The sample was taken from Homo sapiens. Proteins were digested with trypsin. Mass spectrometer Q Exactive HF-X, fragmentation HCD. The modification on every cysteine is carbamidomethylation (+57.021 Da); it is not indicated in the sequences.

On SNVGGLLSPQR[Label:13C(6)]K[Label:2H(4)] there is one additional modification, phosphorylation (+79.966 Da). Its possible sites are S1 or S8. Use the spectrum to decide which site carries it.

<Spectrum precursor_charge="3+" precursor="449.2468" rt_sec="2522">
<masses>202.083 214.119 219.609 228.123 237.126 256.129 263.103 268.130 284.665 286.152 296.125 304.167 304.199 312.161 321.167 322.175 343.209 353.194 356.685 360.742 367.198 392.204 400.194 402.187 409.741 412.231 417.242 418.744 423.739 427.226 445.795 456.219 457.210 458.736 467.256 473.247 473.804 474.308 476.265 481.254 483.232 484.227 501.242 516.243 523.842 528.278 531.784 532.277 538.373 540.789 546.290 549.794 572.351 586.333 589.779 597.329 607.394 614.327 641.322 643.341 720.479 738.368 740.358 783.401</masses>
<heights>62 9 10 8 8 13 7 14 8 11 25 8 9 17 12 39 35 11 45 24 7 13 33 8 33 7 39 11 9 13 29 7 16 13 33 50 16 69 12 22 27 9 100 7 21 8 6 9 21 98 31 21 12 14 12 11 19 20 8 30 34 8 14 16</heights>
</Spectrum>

Agreement with b2 at 202.083, y5²⁺ at 353.194 and b6 at 528.278 is found for S8 but not for S1. Modified at S8: SNVGGLLS[Phospho]PQR[Label:13C(6)]K[Label:2H(4)].

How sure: confident, 99%
Matched peaks: 202.083 = b2, 214.119 = VGG internal, 304.199 = y5-H3PO4²⁺, 353.194 = y5²⁺, 360.742 = y6-H3PO4²⁺, 445.795 = y8-H3PO4²⁺, 474.308 = y9-H3PO4²⁺, 523.842 = y10-H3PO4²⁺, 528.278 = b6, 538.373 = y4, 589.779 = b11-NH3²⁺, 607.394 = y5-H3PO4, 720.479 = y6-H3PO4